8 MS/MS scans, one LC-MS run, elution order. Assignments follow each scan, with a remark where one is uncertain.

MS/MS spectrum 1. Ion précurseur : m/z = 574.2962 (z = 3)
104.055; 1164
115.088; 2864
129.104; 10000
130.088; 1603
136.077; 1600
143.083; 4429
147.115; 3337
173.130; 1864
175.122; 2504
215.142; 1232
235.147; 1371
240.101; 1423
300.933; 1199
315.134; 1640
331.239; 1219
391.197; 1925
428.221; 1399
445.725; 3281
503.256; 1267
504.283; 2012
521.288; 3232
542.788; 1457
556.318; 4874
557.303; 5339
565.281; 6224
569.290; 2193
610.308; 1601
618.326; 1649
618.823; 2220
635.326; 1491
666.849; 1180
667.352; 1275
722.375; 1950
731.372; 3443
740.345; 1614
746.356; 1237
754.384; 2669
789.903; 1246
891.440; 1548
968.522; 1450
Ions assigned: y1 +K = 147.115 | y7²⁺ = 445.725 | y10²⁺ +LTN[+0.9840] = 610.308 | y11²⁺ +I = 666.849 | y12²⁺ +E = 731.372 | y1-H2O = 129.104 | y1-NH3 = 130.088 | b9-NH3²⁺ = 542.788 | immonium M = 104.055 | y11²⁺ 13C = 667.352
Top candidate: MKEILTN[+0.9840]NRDETQK (45%); MKEILTNN[+0.9840]RDETQK (20%); MKEILTNNRDETQ[+0.9840]K (5%)
Same sequence; the site is what is uncertain.

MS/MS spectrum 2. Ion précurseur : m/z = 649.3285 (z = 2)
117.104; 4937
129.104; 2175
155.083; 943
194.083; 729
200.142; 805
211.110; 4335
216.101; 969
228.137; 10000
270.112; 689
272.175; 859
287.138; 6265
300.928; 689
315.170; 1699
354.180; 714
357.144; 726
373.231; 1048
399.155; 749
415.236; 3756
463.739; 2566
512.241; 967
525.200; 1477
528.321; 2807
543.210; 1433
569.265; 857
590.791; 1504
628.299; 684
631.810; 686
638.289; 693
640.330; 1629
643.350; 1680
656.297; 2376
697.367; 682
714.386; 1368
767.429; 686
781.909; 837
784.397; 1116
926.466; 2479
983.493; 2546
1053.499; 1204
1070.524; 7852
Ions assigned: y3 +PGN = 287.138 | y4 +K = 415.236 | y5 +I = 528.321 | y6 +D = 643.350 | y7 +A = 714.386 | y9 +PD = 926.466 | y9²⁺ = 463.739 | y10 +G = 983.493 | y11 +S = 1070.524 | b2 +VQ = 228.137 | b3 +S = 315.170 | y3-NH3 = 270.112 | y7-NH3 = 697.367 | y11-NH3 = 1053.499 | y12-H2O²⁺ = 590.791 | b2-NH3 = 211.110 | b4-H2O = 354.180 | b7-NH3 = 638.289 | a2 = 200.142 | p-H2O²⁺ = 640.330 | int GP = 155.083 | int QS = 216.101 | int SGPD = 357.144 | int PDAD = 399.155 | int PDADI = 512.241
Top candidate: VQSGPDADIKPGN (99%)
Modified residues: none | Mass error: +8.8 ppm | Matched intensity: 74%

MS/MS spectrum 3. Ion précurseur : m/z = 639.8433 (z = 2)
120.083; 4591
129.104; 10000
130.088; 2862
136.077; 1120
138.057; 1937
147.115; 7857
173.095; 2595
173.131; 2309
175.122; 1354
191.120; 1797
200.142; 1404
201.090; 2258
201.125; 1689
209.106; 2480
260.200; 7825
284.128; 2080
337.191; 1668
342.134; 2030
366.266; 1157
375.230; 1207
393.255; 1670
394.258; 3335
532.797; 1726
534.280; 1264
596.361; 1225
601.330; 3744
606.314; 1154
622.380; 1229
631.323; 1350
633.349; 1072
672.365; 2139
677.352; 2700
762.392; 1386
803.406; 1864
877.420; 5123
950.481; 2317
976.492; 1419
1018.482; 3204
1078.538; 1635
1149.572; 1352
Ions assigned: y1 +K = 147.115 | y2 +I = 260.200 | y3 +D = 375.230 | y5 +PE = 601.330 | y6 +A = 672.365 | y7 +M = 803.406 | y8 +F = 950.481 | y9 +Q = 1078.538 | y10 +A = 1149.572 | b2 +KA = 200.142 | b5 +QFM = 606.314 | b6 +A = 677.352 | b9 +PED = 1018.482 | y1-H2O = 129.104 | y1-NH3 = 130.088 | int PED = 342.134 | immonium F = 120.083
Top candidate: KAQFMAPEDIK picked at isotope +1 (99%)
Modified residues: none | Matched intensity: 57%

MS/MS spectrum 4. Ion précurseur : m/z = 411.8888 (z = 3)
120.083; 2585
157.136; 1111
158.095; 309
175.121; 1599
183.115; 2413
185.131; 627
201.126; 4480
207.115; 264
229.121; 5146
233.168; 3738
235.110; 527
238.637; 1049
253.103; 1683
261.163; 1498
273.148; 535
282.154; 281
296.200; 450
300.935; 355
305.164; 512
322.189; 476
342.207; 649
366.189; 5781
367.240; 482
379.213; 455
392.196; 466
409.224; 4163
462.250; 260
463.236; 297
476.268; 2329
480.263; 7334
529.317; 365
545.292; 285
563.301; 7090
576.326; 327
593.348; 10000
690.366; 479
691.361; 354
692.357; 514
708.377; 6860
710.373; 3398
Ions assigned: -
Top candidate: no confident match

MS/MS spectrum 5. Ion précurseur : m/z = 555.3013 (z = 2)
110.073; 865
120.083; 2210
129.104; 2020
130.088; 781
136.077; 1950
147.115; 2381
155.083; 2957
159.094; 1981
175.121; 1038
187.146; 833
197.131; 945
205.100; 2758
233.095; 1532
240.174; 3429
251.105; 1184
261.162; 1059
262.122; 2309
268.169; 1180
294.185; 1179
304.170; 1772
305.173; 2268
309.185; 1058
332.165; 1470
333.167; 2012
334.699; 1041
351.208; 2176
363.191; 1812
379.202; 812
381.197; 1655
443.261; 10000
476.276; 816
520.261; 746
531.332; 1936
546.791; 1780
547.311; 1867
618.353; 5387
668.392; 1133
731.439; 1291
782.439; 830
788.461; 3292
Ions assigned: y1 +R = 175.121 | y5 = 531.332 | y6 +H = 668.392 | y6²⁺ = 334.699 | y7 +N = 782.439 | p-NH3²⁺ = 546.791 | immonium H = 110.073 | immonium W = 159.094
Top candidate: [+27.9949]-LWNHGSVIR (35%)

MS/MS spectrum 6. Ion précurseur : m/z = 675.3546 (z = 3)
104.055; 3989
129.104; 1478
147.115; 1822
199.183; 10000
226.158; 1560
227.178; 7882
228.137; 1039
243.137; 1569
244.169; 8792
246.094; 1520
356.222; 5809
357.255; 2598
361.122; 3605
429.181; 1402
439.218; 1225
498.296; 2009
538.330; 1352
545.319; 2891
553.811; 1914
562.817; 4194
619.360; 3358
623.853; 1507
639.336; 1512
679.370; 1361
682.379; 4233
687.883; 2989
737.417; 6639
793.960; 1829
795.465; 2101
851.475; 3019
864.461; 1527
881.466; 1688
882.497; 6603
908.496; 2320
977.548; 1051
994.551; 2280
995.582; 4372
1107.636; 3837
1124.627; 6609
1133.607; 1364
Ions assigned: y1 +K = 147.115 | y3 +PL = 357.255 | y7 = 864.461 | y8 +I = 977.548 | b2 +NM = 246.094 | y1-H2O = 129.104 | immonium M = 104.055
Top candidate: NMKPLSDM[+15.9949]LIENYTPLK picked at isotope +1 (75%)

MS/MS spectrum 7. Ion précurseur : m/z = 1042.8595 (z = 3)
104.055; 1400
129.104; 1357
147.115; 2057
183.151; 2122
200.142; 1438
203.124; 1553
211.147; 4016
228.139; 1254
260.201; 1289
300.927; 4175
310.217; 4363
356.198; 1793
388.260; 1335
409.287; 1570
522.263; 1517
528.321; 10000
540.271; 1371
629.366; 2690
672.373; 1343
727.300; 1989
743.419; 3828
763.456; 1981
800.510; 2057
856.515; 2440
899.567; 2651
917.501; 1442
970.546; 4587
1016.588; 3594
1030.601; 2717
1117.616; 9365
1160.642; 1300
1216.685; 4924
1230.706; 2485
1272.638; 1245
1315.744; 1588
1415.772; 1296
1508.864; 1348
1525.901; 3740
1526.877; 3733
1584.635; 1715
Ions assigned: y1 +K = 147.115 | y2 +L = 260.201 | y5 +PGN = 528.321 | y6 +T = 629.366 | y7 +N = 743.419 | y9 +NL = 970.546 | y10 +F = 1117.616 | y11 +V = 1216.685 | y12 +V = 1315.744 | y14 +PL = 1525.901 | y14²⁺ = 763.456 | y1-H2O = 129.104 | y14-NH3 = 1508.864 | a2 = 203.124 | int PL-CO = 183.151 | int NL-CO = 200.142 | int PL = 211.147 | int NL = 228.139 | int PLV = 310.217 | int PLVV = 409.287 | immonium M = 104.055
Top candidate: VMDSTASSLSMDNNM[+15.9949]PLVVFNLNTPGNLK picked at isotope +1 (40%); VM[+15.9949]DSTASSLSMDNNMPLVVFNLNTPGNLK picked at isotope +1 (25%); VMDSTASSLSM[+15.9949]DNNMPLVVFNLNTPGNLK picked at isotope +1 (20%)
Same sequence; the site is what is uncertain.

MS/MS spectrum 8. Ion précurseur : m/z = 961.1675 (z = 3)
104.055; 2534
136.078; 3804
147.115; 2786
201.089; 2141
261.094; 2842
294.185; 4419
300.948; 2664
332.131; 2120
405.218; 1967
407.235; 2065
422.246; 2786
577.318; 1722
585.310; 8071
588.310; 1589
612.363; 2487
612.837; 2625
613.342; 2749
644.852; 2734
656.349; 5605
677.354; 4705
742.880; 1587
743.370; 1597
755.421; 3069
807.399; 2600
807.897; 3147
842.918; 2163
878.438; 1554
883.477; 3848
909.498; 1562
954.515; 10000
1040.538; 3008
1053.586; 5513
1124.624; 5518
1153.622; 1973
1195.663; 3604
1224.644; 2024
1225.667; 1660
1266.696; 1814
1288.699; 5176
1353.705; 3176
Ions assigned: y1 +K = 147.115 | y2 +F = 294.185 | y3 +Q = 422.246 | y4 +Y = 585.310 | y5 +A = 656.349 | y6 +V = 755.421 | y7 +Q = 883.477 | y8 +A = 954.515 | y9 +V = 1053.586 | y10 +A = 1124.624 | y11 +A = 1195.663 | y12 +A = 1266.696 | b5 = 612.363 | b8 +PEA = 909.498 | b9 +M = 1040.538 | b10 +L = 1153.622 | b10²⁺ = 577.318 | b11²⁺ +A = 612.837 | b12 +E = 1353.705 | b12²⁺ = 677.354 | b13²⁺ +M = 742.880 | b14²⁺ +E = 807.399 | b15²⁺ +A = 842.918 | b16²⁺ +A = 878.438 | y3-NH3 = 405.218 | int EA = 201.089 | int EM = 261.094 | int EAM = 332.131 | immonium M = 104.055 | immonium Y = 136.078 | b11²⁺ 13C = 613.342 | b14²⁺ 13C = 807.897
Top candidate: ILTHFPEAMLAEMEAAAVAQVAYQFK picked at isotope +2 (99%)
Modified residues: none | Matched intensity: 85%

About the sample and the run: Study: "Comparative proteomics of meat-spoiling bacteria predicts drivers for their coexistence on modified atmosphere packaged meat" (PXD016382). Enzyme used for proteolysis: trypsin. Measured on Q Exactive HF-X (HCD).